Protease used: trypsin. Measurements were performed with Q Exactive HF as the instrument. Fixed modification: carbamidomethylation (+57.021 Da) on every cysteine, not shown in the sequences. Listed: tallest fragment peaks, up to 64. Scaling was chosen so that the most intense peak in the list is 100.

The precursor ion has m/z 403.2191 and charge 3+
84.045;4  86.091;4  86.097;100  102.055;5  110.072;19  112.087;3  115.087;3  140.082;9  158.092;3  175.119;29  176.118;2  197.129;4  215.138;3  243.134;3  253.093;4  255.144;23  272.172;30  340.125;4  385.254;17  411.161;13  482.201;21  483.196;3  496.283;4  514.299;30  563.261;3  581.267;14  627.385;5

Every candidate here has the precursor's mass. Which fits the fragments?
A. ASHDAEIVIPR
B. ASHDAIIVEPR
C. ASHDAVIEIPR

Chosen: C (ASHDAVIEIPR). b and y ions that find a matching peak: 5 for A, 4 for B and 8 for C.

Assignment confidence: very high
Assigned peaks: 175.119 [y1]; 272.172 [y2]; 385.254 [y3]; 514.299 [y4]; 627.385 [y5]; 411.161 [b4]; 482.201 [b5]; 581.267 [b6]; 158.092 [y1-NH3]; 255.144 [y2-NH3]; 496.283 [y4-H2O]; 563.261 [b6-H2O]; 215.138 [internal IE-CO]; 243.134 [internal IE]; 253.093 [internal HD]; 340.125 [internal SHD]; 84.045 [immonium E-H2O]; 86.097 [immonium L/I]; 102.055 [immonium E]; 110.072 [immonium H]; 112.087 [immonium R-NH3]